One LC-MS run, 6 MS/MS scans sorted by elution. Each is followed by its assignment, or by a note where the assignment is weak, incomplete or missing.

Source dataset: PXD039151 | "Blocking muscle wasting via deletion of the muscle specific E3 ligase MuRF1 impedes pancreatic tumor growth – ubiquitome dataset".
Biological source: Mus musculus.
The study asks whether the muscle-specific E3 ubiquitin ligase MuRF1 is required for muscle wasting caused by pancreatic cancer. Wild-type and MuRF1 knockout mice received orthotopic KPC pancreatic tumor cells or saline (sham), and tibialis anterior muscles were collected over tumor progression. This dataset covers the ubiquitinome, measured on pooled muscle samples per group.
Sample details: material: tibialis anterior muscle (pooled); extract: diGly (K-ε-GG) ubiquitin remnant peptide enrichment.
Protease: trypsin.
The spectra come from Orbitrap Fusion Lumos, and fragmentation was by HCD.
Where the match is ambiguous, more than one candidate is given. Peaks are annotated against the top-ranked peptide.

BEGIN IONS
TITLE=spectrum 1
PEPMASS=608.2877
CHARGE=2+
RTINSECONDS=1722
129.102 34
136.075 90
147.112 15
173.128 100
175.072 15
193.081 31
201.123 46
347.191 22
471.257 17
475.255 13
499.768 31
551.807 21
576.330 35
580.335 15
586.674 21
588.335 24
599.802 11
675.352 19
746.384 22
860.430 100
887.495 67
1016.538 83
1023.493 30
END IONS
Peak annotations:
193.08	y2
675.35	b7
746.38	b8
860.43	b9
1023.49	b10
175.07	y2-18
136.08	imm. Y
Leading candidate: KALSSMGANYSS
Reliability: 90%

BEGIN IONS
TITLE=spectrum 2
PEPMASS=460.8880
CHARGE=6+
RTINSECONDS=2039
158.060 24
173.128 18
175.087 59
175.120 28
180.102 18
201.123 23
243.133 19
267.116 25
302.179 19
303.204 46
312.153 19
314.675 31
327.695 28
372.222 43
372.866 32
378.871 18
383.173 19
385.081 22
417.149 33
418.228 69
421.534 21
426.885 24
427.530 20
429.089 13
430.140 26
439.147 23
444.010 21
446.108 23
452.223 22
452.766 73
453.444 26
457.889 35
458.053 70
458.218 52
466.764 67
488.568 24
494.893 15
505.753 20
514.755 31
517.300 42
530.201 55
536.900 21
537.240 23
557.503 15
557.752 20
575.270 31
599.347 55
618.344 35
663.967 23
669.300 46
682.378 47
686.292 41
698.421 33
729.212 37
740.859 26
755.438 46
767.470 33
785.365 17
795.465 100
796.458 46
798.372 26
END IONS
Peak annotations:
303.20	y3
418.23	y4
517.30	y5
618.34	y6
514.76	y10^2
427.53	y12^3
494.89	y14^3
682.38	b5
795.47	b6
466.76	b7^2
378.87	b8^3
426.89	b10^3
740.86	b12^2
798.37	b13^2
669.30	b17^3
505.75	y10-18^2
767.47	a6
457.89	precursor-18^6
458.05	precursor-17^6
458.22	precursor-17^6 isotope
Leading candidate: LRQFHLHW[+15.9949]GSSDDHGSEHTVDGVK
Reliability: 70%

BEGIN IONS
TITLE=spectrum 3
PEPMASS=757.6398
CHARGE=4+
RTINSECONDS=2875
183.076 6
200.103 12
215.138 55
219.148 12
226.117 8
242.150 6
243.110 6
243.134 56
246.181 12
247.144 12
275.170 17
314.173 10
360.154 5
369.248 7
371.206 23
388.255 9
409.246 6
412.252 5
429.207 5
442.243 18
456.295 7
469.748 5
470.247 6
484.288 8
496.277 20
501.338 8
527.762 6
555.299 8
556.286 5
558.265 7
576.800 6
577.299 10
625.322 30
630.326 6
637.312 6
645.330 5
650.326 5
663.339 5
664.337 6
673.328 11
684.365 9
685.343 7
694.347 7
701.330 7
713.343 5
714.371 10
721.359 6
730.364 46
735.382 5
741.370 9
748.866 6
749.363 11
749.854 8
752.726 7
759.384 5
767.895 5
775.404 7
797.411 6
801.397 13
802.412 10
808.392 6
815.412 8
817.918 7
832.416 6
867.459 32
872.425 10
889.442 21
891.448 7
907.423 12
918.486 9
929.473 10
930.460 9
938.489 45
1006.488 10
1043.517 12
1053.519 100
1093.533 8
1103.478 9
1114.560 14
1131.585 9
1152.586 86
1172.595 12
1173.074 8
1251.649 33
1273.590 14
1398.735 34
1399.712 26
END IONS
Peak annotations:
246.18	y2
409.25	y3
496.28	y4
625.32	y5
867.46	y6
938.49	y7
469.75	y7^2
1053.52	y8
1152.59	y9
576.80	y9^2
1251.65	y10
1398.74	y11
1172.60	y19^2
243.13	b2
314.17	b3
684.37	b6
1043.52	b9
1114.56	b10
815.41	b14^2
929.47	b16-18^2
215.14	a2
200.10	int(AQ)
219.15	int(VF-28)
243.11	int(QN)
247.14	int(VF)
360.15	int(PFD)
371.21	int(QNK)
429.21	int(DAK[+114.0429])
442.24	int(AQNK)
673.33	int(PFDAK[+114.0429])
470.25	y7^2 isotope
Leading candidate: IEAQNKPFDAK[+114.0429]SSVFVVDAK[+114.0429]ESYVK
Reliability: 90%

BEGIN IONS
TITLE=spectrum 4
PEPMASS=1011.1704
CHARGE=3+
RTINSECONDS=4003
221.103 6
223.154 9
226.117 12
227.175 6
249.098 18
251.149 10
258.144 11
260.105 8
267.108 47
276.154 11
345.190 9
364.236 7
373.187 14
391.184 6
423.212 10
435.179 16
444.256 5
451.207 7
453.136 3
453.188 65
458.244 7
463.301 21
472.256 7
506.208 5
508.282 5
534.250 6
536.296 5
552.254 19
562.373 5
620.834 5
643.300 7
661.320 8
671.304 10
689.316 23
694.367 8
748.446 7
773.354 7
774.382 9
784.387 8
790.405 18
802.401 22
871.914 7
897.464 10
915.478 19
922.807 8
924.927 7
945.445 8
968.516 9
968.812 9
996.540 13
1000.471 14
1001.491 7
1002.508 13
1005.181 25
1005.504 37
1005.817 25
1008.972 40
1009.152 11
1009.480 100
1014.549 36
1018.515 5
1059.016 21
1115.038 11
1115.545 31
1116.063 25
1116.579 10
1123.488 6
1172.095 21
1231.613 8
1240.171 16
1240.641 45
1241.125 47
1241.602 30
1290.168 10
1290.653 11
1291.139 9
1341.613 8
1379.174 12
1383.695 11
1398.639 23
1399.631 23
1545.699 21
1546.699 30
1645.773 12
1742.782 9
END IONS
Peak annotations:
276.15	y2
391.18	y3
506.21	y4
790.41	y6
1018.52	y8
1341.61	y10
671.30	y10^2
1398.64	y11
1545.70	y12
773.35	y12^2
924.93	y15^2
1008.97	y17^2
1115.04	y19^2
267.11	b2
453.19	b3
552.25	b4
689.32	b5
802.40	b6
915.48	b7
458.24	b7^2
1014.55	b8
258.14	y2-18
1001.49	y8-17
1000.47	y17-17^2
1231.61	y21-17^2
249.10	b2-18
435.18	b3-18
534.25	b4-18
784.39	b6-18
897.46	b7-18
996.54	b8-18
661.32	a5
226.12	int(PAG)
364.24	int(HIL)
373.19	int(PAGF)
423.21	int(HWV)
463.30	int(VHIL)
472.26	int(PAGFV)
536.30	int(WVHI)
1009.48	y17^2 isotope
1115.55	y19^2 isotope
1399.63	y11 isotope
1546.70	y12 isotope
Leading candidate: EHWVHILVPAGFVFGC[+57.0215]YLDRKDDEK selected as M+1
Reliability: 99%

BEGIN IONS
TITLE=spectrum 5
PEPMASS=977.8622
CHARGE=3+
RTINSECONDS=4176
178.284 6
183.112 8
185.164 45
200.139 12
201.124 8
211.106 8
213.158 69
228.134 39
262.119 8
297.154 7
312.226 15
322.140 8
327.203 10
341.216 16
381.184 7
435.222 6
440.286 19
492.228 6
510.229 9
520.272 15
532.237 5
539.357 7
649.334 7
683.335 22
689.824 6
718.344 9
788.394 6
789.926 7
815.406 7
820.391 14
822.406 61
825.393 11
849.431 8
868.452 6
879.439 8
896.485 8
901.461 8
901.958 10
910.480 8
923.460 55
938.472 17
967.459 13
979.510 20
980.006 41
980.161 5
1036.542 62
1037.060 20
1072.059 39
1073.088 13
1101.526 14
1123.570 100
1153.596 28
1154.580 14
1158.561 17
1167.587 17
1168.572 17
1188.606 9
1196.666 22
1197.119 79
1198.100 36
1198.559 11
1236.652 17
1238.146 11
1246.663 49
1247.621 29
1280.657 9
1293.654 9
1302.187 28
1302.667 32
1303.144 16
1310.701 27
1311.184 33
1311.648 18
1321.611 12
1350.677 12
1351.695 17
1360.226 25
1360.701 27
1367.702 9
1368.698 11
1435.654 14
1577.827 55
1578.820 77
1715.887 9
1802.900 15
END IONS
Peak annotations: -
Leading candidate: no peptide assigned

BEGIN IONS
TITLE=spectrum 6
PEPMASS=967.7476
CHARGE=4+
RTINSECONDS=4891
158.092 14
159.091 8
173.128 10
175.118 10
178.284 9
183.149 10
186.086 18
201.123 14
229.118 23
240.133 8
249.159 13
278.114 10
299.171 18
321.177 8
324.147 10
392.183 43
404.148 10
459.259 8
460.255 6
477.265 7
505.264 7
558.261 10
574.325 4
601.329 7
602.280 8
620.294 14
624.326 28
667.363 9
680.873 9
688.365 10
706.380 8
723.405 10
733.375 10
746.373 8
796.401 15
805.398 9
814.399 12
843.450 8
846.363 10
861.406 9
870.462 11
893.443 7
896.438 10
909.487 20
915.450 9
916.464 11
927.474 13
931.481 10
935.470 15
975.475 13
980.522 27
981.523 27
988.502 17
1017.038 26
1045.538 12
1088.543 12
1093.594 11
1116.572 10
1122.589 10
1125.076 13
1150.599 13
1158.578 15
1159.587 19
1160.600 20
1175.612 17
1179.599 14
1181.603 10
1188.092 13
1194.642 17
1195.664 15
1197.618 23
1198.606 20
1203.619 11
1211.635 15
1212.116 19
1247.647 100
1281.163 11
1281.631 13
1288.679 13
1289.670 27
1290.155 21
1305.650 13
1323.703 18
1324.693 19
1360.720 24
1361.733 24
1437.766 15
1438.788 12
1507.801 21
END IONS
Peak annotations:
321.18	y3
1150.60	y11
1247.65	y12
624.33	y12^2
1360.72	y13
680.87	y13^2
1507.80	y14
1211.64	y23^2
229.12	b2
392.18	b3
505.26	b4
620.29	b5
733.38	b6
896.44	b7
1122.59	b9
1045.54	b17^2
459.26	y9-17^2
988.50	y19-17^2
602.28	b5-18
201.12	a2
159.09	imm. W
1361.73	y13 isotope
Leading candidate: LDYLDLYLIHWPQGFQSGNVFLPTDDKGSILSSK selected as M+1
Reliability: 45%
Close rivals: LDYLDLYLIHWPKGFQSGN[+0.9840]VFLPTDDKGSILSSK, probability 20%; LDYLDLYLIHWPKGFQSGNVFLPTDDKGSILSSK selected as M+1, probability 10%; LDYLDLYLIHWPKGFQ[+0.9840]SGNVFLPTDDKGSILSSK, probability 5%